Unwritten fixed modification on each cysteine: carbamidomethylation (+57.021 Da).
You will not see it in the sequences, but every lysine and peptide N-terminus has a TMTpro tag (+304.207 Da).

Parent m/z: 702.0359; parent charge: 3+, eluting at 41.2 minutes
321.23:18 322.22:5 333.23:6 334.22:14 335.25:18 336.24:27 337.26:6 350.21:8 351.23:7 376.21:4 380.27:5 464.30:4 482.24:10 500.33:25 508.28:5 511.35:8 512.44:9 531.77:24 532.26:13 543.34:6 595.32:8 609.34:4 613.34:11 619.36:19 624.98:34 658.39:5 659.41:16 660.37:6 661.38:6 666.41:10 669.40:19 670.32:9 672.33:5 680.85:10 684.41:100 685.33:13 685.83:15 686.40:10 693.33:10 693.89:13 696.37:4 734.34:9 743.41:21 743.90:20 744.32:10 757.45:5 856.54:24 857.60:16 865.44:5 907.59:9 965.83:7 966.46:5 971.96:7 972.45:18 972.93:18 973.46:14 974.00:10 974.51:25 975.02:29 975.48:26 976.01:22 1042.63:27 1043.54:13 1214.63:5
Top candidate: AGGEDRGDGEPVSVVTVR
P(correct): 99%
Alternative assignments: nothing close
Modified residues: only the fixed ones
Chemical formula: C81[13C]7H147N25[15N]2O32
Calculated monoisotopic mass: 2103.0881 Da
Precursor error: -1.1 ppm
Bond coverage: 8 of 17
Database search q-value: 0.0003
Species: Homo sapiens
Neutral mass: 2103.086 Da
Order not shown by the fragments: G2-E4, G7-D8, G9-E10, V12-V17
Annotation:
b10++	624.98
y10	1042.63
b8++	531.77
y8	856.54
y14++	743.41
b4	619.36
y8 iso1	857.60
y13++	685.83
y10 iso1	1043.54
b5	734.34
b17++	965.83
y7++	380.27
b13-H2O++	757.45
y12	1214.63
precursor-H2O+++	696.37
b1	376.21

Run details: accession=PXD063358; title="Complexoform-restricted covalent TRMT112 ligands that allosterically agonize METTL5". Sample organism: Homo sapiens. Sample details: strain: Ramos; material: cells; extract: streptavidin enrichment of probe-labelled proteins (protein-directed ABPP); method: TMT multiplex, MS3, Orbitrap; multiplexed conditions: DMSO or competitors FWG-1A, FWG-1B, FWG-2A, FWG-2B (50 µM, 3 h) followed by alkyne probes FWG-3A, FWG-3B, FWG-4A, FWG-4B (10 µM, 1 h); fraction: 03. enzyme=trypsin. The fragments were produced by CID. Fragment m/z values are accurate only to about 0.5.